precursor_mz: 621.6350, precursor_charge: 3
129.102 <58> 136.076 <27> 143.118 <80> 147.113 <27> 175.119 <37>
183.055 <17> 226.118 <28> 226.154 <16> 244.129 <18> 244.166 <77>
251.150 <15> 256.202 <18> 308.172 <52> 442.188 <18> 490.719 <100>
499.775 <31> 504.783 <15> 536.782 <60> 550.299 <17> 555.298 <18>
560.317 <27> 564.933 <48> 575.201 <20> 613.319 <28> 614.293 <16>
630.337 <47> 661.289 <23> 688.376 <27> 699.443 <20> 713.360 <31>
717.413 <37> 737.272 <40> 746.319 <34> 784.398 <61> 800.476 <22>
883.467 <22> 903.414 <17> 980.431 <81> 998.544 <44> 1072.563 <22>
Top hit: VAHLEYAVPHDEEEPK 0.99
Molecular formula: C83H123N21O28
Mass error: -0.8 ppm
Share of listed intensity explained: 58%
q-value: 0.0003
Measured neutral mass: 1861.883 Da
Residues the ladder does not order: V1-A2, L4-E5, D11-E14
Matched peaks: y8++ = 490.719; y8+ = 980.431; a2+ = 143.118; y2+ = 244.166; b7+ = 784.398; y1-H2O+ = 129.102; b3+ = 308.172; y14+++ = 564.933; internal PHDEEE = 737.272; y6+ = 746.319; b6+ = 713.360; Imm-Y = 136.076; y1+ = 147.113; b8+ = 883.467; y7++ = 442.188; b5+ = 550.299; y2-H2O+ = 226.154; internal HL = 251.150

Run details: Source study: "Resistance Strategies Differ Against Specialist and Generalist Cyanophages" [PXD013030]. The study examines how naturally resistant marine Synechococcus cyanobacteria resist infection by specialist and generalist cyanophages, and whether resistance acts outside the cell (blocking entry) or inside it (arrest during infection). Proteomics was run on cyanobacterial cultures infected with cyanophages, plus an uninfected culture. Sample details: organism: Synechococcus; treatment: cyanophage infection. Digest: trypsin. Mass spectrometer: Q Exactive. Fragmentation method: HCD.